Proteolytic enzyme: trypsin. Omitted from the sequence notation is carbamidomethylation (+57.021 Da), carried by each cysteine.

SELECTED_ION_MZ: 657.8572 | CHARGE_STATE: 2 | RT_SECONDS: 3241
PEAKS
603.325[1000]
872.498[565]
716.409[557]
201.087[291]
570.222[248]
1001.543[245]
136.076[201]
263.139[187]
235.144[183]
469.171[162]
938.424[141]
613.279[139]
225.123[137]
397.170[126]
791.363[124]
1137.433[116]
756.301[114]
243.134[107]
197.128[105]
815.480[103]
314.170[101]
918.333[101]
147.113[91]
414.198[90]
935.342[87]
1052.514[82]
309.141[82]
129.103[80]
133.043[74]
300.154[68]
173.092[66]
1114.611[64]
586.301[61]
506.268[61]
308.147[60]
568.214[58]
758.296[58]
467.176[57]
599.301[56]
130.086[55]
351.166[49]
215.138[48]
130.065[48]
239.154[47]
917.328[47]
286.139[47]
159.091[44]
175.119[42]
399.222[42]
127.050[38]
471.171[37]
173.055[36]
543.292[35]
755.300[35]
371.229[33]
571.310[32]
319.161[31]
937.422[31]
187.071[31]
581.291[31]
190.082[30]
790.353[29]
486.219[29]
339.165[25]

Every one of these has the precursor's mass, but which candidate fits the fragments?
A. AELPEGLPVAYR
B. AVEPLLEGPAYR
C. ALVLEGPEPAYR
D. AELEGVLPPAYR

Answer: D

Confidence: near certain
Peak labels:
| m/z | ion |
|---|---|
| 175.119 | y_1 |
| 506.268 | y_4 |
| 603.325 | y_5 |
| 716.409 | y_6 |
| 815.480 | y_7 |
| 872.498 | y_8 |
| 1001.543 | y_9 |
| 201.087 | b_2 |
| 314.170 | b_3 |
| 599.301 | b_6 |
| 586.301 | y_5-NH3 |
| 581.291 | b_6-H2O |
| 173.092 | a_2 |
| 571.310 | a_6 |
| 187.071 | int. EG |
| 215.138 | int. EL-CO |
| 225.123 | int. EL-H2O |
| 243.134 | int. EL |
| 286.139 | int. EGV |
| 300.154 | int. LEG |
| 399.222 | int. LEGV |
| 136.076 | imm. Y |